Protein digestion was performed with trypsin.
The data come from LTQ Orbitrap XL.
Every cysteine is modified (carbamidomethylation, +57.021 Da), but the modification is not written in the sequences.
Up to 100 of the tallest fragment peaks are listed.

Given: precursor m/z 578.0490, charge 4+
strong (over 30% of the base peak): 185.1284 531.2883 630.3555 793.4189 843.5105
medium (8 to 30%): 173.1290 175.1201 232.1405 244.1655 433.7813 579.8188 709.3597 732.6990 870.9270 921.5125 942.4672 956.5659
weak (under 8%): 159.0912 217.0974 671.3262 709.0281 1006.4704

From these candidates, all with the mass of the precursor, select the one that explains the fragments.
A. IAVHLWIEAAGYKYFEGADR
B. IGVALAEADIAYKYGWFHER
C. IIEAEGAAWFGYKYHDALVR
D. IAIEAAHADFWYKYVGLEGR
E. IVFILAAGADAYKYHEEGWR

It's D: IAIEAAHADFWYKYVGLEGR. A count of matched b and y ions gives 4 for A, 2 for B, 2 for C, 11 for D and 2 for E.

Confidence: very strong
Interpreted peaks:
175.1201: y1
232.1405: y2
531.2883: y5
630.3555: y6
793.4189: y7
921.5125: y8
709.3597: y11++
870.9270: y14++
671.3262: y17+++
732.6990: y19+++
185.1284: b2
159.0912: immonium W